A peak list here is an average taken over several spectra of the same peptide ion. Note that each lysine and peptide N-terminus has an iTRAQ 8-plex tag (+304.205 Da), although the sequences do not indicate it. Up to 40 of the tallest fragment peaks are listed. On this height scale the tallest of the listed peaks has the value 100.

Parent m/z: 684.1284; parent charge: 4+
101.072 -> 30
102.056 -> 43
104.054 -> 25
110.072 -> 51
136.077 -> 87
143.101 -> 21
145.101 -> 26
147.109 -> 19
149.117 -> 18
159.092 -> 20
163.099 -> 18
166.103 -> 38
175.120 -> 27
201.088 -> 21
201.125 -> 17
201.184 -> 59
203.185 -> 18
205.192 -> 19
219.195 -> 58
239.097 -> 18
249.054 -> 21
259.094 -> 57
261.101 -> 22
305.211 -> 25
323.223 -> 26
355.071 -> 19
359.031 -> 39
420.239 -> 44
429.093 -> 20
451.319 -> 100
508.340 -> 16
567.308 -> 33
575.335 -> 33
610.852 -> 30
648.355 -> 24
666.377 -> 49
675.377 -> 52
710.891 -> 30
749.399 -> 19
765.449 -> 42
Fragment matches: 451.32: y1 +K | 675.38: y9^2 | 420.24: b1 +D | 567.31: b2 +F | 666.38: b3 +V | 765.45: b4 +V | 101.07: Q immonium | 136.08: Y immonium | 305.21: whole tag
Interpretation: DFVVLTGNAYLQQVDSN(+0.98)IK (confidence 0.70) / DFVVLTGN(+0.98)AYLQQVDSNIK (confidence 0.20)
The site of the modification is ambiguous.
Protein match: Lipopolysaccharide export system protein LptA (lptA, P0ADV1) | Location: 119-137

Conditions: organism=Escherichia coli. Tandem mass spectra were obtained by HCD.